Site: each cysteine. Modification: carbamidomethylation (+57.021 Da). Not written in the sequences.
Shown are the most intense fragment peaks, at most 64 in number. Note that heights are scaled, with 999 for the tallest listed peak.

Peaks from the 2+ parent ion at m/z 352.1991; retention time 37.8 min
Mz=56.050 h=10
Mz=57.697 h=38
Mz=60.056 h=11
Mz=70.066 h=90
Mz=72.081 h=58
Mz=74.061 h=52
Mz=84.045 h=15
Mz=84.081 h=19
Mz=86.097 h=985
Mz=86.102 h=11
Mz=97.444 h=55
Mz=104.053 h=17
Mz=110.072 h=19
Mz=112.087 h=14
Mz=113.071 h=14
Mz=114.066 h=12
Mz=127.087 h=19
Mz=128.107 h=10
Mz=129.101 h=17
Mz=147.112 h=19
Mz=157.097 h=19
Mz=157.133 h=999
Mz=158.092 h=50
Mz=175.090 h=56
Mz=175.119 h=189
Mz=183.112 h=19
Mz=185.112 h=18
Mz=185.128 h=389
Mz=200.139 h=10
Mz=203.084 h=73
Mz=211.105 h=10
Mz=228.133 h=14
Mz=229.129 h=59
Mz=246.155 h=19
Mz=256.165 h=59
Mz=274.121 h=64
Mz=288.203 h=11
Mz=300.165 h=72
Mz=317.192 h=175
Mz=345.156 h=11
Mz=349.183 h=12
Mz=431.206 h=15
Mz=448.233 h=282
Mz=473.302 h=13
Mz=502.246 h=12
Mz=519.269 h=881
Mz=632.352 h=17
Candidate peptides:
1. ALAMAAR (99%)
Modifications: none | Monoisotopic mass: 702.3847 Da | Precursor error: -1.5 ppm | Taxon: Mus musculus
Interpreted peaks: 175.119 y1 +R, 246.155 y2 +A, 317.192 y3 +A, 448.233 y4 +M, 519.269 y5 +A, 632.352 y6 +L, 185.128 b2 +AL, 256.165 b3 +A, 158.092 y1-NH3, 229.129 y2-NH3, 300.165 y3-NH3, 431.206 y4-NH3, 502.246 y5-NH3, 157.133 a2, 175.090 int. AM-CO, 203.084 int. AM, 274.121 int. AMA, 345.156 int. AMAA, 86.097 imm. L/I, 104.053 imm. M, 112.087 imm. R-NH3

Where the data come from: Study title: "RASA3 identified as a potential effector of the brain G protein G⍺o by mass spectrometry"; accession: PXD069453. organism=Mus musculus. Conditions of this sample: material: whole brain lysate immunoprecipitate; treatment: anti-Gαo IP, GTPγS; dose: 100 µM nucleotide; extract: gel plug in-gel tryptic digest. The peptides result from digestion with trypsin. Spectra were recorded on Q Exactive Plus using HCD fragmentation.